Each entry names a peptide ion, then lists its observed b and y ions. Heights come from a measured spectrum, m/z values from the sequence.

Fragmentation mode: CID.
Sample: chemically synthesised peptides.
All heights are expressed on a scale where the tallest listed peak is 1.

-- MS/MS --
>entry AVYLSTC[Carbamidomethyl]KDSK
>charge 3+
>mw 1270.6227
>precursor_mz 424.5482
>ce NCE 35
mass INTENSITY label
171.113 0.070 b2
234.145 0.030 y2
413.192 0.020 y7 2+
469.734 0.050 y8 2+
519.750 0.050 b9 2+
551.266 1.000 y9 2+
600.800 0.010 y10 2+

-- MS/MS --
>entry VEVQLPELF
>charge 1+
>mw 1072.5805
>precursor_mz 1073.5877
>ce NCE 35
mass INTENSITY label
456.245 0.010 b4
505.266 0.490 y4
569.329 0.390 b5
618.350 0.120 y5
666.382 0.020 b6
746.408 0.090 y6
795.425 0.130 b7
845.477 0.060 y7
908.509 1.000 b8

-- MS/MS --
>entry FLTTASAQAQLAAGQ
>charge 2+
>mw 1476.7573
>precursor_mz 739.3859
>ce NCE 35
mass INTENSITY label
261.160 0.060 b2
275.135 0.400 y3
346.172 0.280 y4
362.207 0.140 b3
459.256 0.440 y5
463.255 0.060 b4
534.292 0.360 b5
587.315 0.520 y6
621.324 0.240 b6
658.352 1.000 y7
692.361 0.420 b7
786.410 0.480 y8
820.420 0.540 b8
857.448 0.380 y9
891.457 0.380 b9
944.480 0.840 y10
1015.517 0.220 y11
1019.516 0.500 b10
1116.564 0.360 y12
1132.600 0.520 b11
1203.637 0.800 b12
1217.612 0.100 y13
1274.674 0.920 b13
1330.696 0.240 y14
1331.695 0.580 b14

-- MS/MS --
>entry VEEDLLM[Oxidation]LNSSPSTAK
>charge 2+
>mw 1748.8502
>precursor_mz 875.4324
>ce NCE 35
mass INTENSITY label
319.198 0.080 y3
358.161 0.060 b3
406.230 0.030 y4
452.740 0.020 y9 2+
473.188 0.090 b4
503.282 0.940 y5
526.258 0.020 y10 2+
582.800 0.050 y11 2+
586.272 0.140 b5
590.314 0.480 y6
677.346 0.610 y7
696.856 0.110 y13 2+
699.356 0.390 b6
761.377 0.240 y14 2+
791.389 0.970 y8
825.898 0.060 y15 2+
846.391 0.420 b7
904.473 0.750 y9
959.475 0.470 b8
1051.509 1.000 y10
1073.518 0.290 b9
1160.550 0.250 b10
1164.593 0.650 y11
1247.582 0.430 b11
1277.677 0.160 y12
1344.635 0.020 b12
1392.704 0.140 y13
1431.667 0.040 b13
1521.746 0.060 y14
1532.715 0.070 b14
1603.752 0.110 b15

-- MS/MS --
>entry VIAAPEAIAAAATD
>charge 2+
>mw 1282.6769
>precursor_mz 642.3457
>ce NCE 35
mass INTENSITY label
213.160 0.030 b2
235.092 0.050 y2
284.197 0.040 b3
306.130 0.020 y3
355.234 0.060 b4
377.167 0.020 y4
448.204 0.050 y5
452.287 0.010 b5
519.241 0.950 y6
581.329 0.030 b6
652.366 0.040 b7
765.451 1.000 b8
832.405 0.020 y9
836.488 0.060 b9
907.525 0.090 b10
929.457 0.120 y10
978.562 0.080 b11
1000.495 0.050 y11
1049.599 0.080 b12
1071.532 0.030 y12

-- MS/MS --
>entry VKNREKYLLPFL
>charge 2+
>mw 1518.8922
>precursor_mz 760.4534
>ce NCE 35
mass INTENSITY label
279.170 0.040 y2
376.223 0.290 y3
489.307 0.070 y4
498.315 0.020 b4
516.303 0.010 b8 2+
572.846 0.150 b9 2+
621.372 0.120 b10 2+
627.357 0.020 b5
646.872 0.040 y10 2+
694.906 0.260 b11 2+
710.919 0.060 y11 2+
755.452 0.020 b6
893.549 0.020 y7
918.516 0.040 b7
1031.600 0.150 b8
1144.684 1.000 b9
1292.736 0.010 y10

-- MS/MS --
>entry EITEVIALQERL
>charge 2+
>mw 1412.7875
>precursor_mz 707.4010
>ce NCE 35
mass INTENSITY label
243.134 0.010 b2
288.203 0.060 y2
417.246 0.170 y3
473.224 0.040 b4
535.814 0.030 y9 2+
545.304 0.430 y4
572.293 0.170 b5
586.338 0.050 y10 2+
641.854 1.000 b11 2+
642.880 0.050 y11 2+
658.388 0.320 y5
685.377 0.210 b6
729.425 0.490 y6
756.414 0.230 b7
842.509 0.390 y7
869.498 0.290 b8
941.578 0.100 y8
997.556 0.100 b9
1070.620 0.040 y9
1126.599 0.070 b10
1171.668 0.070 y10

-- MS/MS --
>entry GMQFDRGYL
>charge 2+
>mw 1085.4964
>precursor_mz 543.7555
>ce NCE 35
mass INTENSITY label
189.069 0.080 b2
295.165 0.080 y2
317.128 0.190 b3
352.187 0.030 y3
385.695 0.010 y6 2+
396.677 0.030 b7 2+
449.725 0.880 y7 2+
464.196 0.810 b4
478.208 1.000 b8 2+
508.288 0.100 y4
515.245 0.100 y8 2+
579.223 0.030 b5
623.315 0.240 y5
735.324 0.120 b6
770.383 0.640 y6
792.346 0.120 b7
898.442 0.260 y7
955.409 0.650 b8

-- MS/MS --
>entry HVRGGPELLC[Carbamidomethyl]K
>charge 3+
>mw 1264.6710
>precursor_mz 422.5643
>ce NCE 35
mass INTENSITY label
147.113 0.213 y1
197.121 0.085 b3 2+
210.617 0.021 y3 2+
225.632 0.053 b4 2+
237.135 0.117 b2
254.143 0.085 b5 2+
267.159 0.032 y4 2+
302.669 0.117 b6 2+
307.143 0.404 y2
331.681 0.032 y5 2+
367.191 0.989 b7 2+
380.207 0.192 y6 2+
393.236 0.096 b3
408.718 0.074 y7 2+
437.229 0.021 y8 2+
450.257 0.032 b4
480.275 0.904 b9 2+
507.279 0.128 b5
515.279 0.575 y9 2+
533.312 0.830 y4
560.290 0.575 b10 2+
564.813 1.000 y10 2+
604.331 0.032 b6
662.354 0.074 y5
733.374 0.213 b7
759.407 0.032 y6
816.428 0.021 y7
846.458 0.255 b8
873.450 0.021 y8
959.542 0.202 b9

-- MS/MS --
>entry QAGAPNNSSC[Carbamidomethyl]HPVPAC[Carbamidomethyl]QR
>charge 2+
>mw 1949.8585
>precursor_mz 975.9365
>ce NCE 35
mass INTENSITY label
463.208 0.050 y3
534.245 0.020 y4
606.274 0.010 y10 2+
631.298 1.000 y5
649.790 0.020 y11 2+
706.812 0.030 y12 2+
730.366 0.040 y6
812.359 0.550 y14 2+
827.419 0.600 y7
847.878 0.030 y15 2+
876.389 0.280 y16 2+
911.907 0.050 y17 2+
964.478 0.090 y8
1124.509 0.170 y9
1211.541 0.060 y10
1298.573 0.040 y11
1320.575 0.160 b13
1412.616 0.030 y12
1488.665 0.010 b15
1623.711 0.050 y14

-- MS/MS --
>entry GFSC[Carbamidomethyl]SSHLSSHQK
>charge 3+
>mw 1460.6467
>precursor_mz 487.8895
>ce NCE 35
mass INTENSITY label
205.097 0.110 b2
206.619 0.010 y3 2+
275.171 0.030 y2
292.129 0.040 b3
350.193 0.010 y6 2+
412.230 0.010 y3
418.722 0.020 y7 2+
452.160 0.030 b4
462.238 0.080 y8 2+
482.203 0.620 b9 2+
499.262 0.020 y4
505.754 0.150 y9 2+
585.770 0.330 y10 2+
586.294 0.300 y5
594.249 0.020 b11 2+
629.286 1.000 y11 2+
658.278 0.070 b12 2+
699.378 0.010 y6

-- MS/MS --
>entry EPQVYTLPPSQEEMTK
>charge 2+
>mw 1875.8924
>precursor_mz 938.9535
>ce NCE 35
mass INTENSITY label
617.293 0.010 b5
718.341 0.010 b6
831.425 0.150 b7
949.430 0.020 y8
1046.482 1.000 y9
1159.566 0.060 y10
1260.614 0.080 y11
1423.677 0.060 y12

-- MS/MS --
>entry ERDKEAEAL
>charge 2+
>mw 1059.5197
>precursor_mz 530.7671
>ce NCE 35
mass INTENSITY label
203.139 0.110 y2
286.151 0.080 b2
329.661 0.050 b5 2+
330.682 0.040 y6 2+
332.182 0.020 y3
365.180 0.160 b6 2+
401.178 0.230 b3
403.219 0.080 y4
429.701 0.330 b7 2+
465.220 1.000 b8 2+
466.246 0.560 y8 2+
658.315 0.150 b5
660.356 0.060 y6
729.353 0.280 b6
775.383 0.050 y7
858.395 0.250 b7
929.432 0.030 b8